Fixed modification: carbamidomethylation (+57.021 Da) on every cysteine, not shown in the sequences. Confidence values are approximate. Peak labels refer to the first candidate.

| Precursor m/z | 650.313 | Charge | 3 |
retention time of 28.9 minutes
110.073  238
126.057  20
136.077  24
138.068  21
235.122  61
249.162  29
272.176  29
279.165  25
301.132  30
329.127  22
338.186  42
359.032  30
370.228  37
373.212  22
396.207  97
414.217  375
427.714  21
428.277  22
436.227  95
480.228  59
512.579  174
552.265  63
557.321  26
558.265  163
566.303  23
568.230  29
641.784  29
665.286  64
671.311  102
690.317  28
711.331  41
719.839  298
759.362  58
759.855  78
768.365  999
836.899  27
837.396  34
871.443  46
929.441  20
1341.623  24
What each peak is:
m/z 272.176: y2 +PR
m/z 428.277: y3 +R
m/z 557.321: y4 +E
m/z 279.165: y4++
m/z 871.443: y7 +QGE
m/z 436.227: y7++
m/z 558.265: y9++ +ED
m/z 1341.623: y11 +PE
m/z 671.311: y11++
m/z 719.839: y12++ +P
m/z 768.365: y13++ +P
m/z 512.579: y13+++
m/z 836.899: y14++ +H
m/z 414.217: b3 +LYH
m/z 427.714: y7-NH3++
m/z 711.331: y12-NH3++
m/z 759.362: y13-H2O++
m/z 759.855: y13-NH3++
m/z 396.207: b3-H2O
m/z 249.162: a2
m/z 235.122: internal HP
m/z 301.132: internal YH
m/z 568.230: internal PPEED
m/z 665.286: internal PPPEED
m/z 110.073: Imm-H
m/z 136.077: Imm-Y
m/z 837.396: y14++ isotope
Best candidate: LYHPPPEEDQGEERPR
P(correct): 99%
Other possibilities: n/a
Modifications: none
Theoretical neutral mass: 1947.9075 Da
Matched intensity: 89%
Cleavages seen: 9 of 15
Protein's organism: Homo sapiens

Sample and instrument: The sample was obtained from Homo sapiens. Peptides were fragmented with HCD.